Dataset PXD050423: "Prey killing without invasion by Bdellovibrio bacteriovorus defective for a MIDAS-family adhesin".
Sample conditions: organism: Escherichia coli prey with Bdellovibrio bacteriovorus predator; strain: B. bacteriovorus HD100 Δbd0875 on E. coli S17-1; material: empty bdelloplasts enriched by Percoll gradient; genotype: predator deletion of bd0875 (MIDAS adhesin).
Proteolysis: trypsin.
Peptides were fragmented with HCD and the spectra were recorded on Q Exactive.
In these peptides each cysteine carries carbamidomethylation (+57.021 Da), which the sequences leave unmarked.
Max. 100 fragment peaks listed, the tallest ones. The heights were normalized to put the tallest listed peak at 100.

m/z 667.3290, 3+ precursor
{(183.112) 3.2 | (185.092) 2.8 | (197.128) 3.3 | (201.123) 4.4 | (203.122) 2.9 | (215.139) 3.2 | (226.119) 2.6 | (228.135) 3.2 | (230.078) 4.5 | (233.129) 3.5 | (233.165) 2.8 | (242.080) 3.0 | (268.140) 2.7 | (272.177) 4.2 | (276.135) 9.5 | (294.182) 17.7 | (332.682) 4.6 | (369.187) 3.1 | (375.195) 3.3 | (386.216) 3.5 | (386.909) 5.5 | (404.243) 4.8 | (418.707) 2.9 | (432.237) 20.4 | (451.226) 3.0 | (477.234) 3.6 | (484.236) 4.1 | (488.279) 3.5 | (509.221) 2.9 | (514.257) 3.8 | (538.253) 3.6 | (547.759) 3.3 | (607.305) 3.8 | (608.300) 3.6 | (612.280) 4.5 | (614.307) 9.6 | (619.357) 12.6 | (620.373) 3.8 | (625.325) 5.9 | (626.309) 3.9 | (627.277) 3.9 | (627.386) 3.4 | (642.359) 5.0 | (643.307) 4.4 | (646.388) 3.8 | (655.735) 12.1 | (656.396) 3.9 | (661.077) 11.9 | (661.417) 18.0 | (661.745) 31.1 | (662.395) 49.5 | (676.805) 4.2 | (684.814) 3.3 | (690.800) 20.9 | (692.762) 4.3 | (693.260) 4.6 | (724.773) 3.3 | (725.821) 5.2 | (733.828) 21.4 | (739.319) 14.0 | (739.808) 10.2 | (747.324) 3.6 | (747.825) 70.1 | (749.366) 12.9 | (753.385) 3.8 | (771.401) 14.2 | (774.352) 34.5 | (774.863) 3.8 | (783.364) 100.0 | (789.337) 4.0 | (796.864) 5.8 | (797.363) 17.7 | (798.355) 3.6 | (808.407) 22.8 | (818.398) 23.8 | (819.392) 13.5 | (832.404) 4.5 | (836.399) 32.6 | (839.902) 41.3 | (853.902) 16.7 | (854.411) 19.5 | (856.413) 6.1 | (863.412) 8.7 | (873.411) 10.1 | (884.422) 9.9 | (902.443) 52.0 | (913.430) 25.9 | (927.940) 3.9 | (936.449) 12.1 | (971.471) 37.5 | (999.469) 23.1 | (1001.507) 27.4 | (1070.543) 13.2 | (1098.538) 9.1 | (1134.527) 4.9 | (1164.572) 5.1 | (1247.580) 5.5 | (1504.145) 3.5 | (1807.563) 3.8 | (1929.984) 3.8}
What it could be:
1. FQRPYGSYVMENVLFK, carrying a sodium ion in place of a proton (+21.982 Da) at an undetermined site (prob. 90%)
Precursor neutral mass: 1998.965 Da
Fragment assignments: b(2) 276.135 | y(2) 294.182 | b(6)^2 375.195 | a(3) 404.243 | b(7)^2 418.707 | b(3) 432.237 | y(5) 620.373 | y(10)^2 626.309 | b(11)^2 690.800 | b(12)-17^2 739.319 | b(12)^2 747.825 | b(6) 749.366 | y(6)-18 753.385 | y(6) 771.401 | b(13)^2 797.363 | a(7) 808.407 | b(7)-18 818.398 | b(7)-17 819.392 | b(7) 836.399 | b(14)^2 853.902 | y(14)-17^2 854.411 | y(7)-18 884.422 | y(7) 902.443 | a(8) 971.471 | b(8) 999.469 | y(8) 1001.507 | a(9) 1070.543 | b(9) 1098.538 | y(9) 1164.572